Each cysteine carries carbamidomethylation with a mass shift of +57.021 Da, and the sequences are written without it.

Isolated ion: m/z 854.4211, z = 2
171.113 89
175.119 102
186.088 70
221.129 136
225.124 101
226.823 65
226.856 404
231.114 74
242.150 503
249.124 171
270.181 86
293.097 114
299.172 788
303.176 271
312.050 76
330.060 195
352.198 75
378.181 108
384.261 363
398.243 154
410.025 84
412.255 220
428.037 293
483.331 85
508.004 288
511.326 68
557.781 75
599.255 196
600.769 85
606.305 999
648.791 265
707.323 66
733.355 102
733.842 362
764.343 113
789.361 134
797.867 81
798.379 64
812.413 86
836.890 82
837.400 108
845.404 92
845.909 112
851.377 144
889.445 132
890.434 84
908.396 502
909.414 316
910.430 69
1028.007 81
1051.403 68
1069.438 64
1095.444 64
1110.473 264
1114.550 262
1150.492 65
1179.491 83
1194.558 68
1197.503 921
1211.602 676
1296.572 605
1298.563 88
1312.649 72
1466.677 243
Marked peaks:
| m/z | ion |
|---|---|
| 175.119 | y(1) |
| 303.176 | y(2) |
| 733.355 | y(6) |
| 889.445 | y(8) |
| 1114.550 | y(10) |
| 557.781 | y(10)++ |
| 1211.602 | y(11) |
| 606.305 | y(11)++ |
| 1312.649 | y(12) |
| 249.124 | b(2) |
| 231.114 | b(2)-H2O |
| 378.181 | b(3)-H2O |
| 221.129 | a(2) |
| 845.909 | precursor-NH3++ |
Candidate peptides:
1. FTFTPPQGVTVDDQR (0.99)
Mods: none
Calculated monoisotopic mass: 1706.8264 Da
Intensity explained: 26%
Bonds covered: 8 of 14
Species: Escherichia coli

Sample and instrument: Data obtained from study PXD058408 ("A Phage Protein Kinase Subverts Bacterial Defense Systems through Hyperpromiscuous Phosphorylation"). Organism: Escherichia coli. Cells were lysed in guanidinium buffer, proteins precipitated on filter plates and digested with trypsin, and phosphopeptides enriched with Fe-NTA beads. The sample: material: cells. The digestion used trypsin. Note that fragmentation was by HCD.